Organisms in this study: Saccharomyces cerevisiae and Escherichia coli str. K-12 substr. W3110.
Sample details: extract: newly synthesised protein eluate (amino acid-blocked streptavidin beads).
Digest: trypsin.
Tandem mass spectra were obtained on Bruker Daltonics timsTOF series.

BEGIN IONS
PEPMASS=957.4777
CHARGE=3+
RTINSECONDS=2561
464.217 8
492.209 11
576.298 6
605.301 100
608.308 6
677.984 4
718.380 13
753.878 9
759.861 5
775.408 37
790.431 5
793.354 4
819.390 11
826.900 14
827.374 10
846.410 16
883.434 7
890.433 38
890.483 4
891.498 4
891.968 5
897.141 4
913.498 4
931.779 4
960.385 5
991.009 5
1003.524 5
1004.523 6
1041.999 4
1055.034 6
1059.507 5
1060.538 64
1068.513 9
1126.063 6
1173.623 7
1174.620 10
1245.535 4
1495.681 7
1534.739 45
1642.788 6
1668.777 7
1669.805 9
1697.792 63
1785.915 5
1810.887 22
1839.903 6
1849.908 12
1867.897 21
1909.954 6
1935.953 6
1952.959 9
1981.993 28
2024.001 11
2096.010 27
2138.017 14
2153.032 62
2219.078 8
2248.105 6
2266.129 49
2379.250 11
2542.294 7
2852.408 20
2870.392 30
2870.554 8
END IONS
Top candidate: AEQYLLENETTKNYLGIDGIPEFGR (very strong)
Theoretical neutral mass: 2869.4134 Da | Mass error: -0.7 ppm | Intensity explained: 69% | Cleavages seen: 14 of 24 | From protein: Aspartate aminotransferase (aspC, P00509) | Neutral mass: 2869.411 Da
Fragment ions: 775.408: y7; 890.433: y8; 1003.524: y9; 1060.538: y10; 1173.623: y11; 1909.954: y17; 2024.001: y18; 2379.250: y21; 2542.294: y22; 492.209: b4; 605.301: b5; 718.380: b6; 1534.739: b13; 1697.792: b14; 1810.887: b15; 1867.897: b16; 991.009: b17(2+); 2096.010: b18; 2153.032: b19; 2266.129: b20; 1849.908: b16-H2O; 1068.513: b19-NH3(2+); 2248.105: b20-H2O; 464.217: a4; 1669.805: a14; 1839.903: a16; 1004.523: y9 isotope; 1174.620: y11 isotope